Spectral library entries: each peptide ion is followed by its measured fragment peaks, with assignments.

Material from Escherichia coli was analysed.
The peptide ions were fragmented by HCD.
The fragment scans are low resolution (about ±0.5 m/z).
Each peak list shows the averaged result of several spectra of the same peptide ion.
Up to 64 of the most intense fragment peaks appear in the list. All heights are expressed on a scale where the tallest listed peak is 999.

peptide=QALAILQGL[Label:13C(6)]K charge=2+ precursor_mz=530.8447
200.20 101 b2
203.04 56
211.08 67
221.19 80
242.24 80
250.26 59
261.17 59
266.32 108 y2
268.26 123
277.10 55
288.24 127
295.11 89 b3-H2O
296.27 449
297.07 58
299.18 85
313.18 158 b3
314.28 66
317.19 81
323.32 221 y3
338.87 120
353.44 68
357.12 53
366.30 79 b4-H2O
367.25 354 b4-NH3
368.94 141
384.28 92 b4
432.33 59
433.31 71 y4-H2O
434.28 81 y4-NH3
451.29 195 y4
452.27 81 y4 iso1
470.42 67
479.30 106 b5-H2O
480.38 105
483.25 103
513.57 74
521.99 999 parent-H2O++
564.50 602 y5
565.46 175 y5 iso1
571.38 174
572.44 134
587.90 63
591.48 54
598.44 54
650.34 70
668.37 89
677.46 545 y6
678.52 86 y6 iso1
681.40 55
727.46 118
736.60 102
737.47 67
748.51 416 y7
749.50 224 y7 iso1
753.53 57
754.56 61
777.52 61 b8-H2O
781.40 70
807.48 58
811.39 89
861.58 358 y8
862.58 156 y8 iso1
916.41 59
1007.52 56
Chance of being right: 99%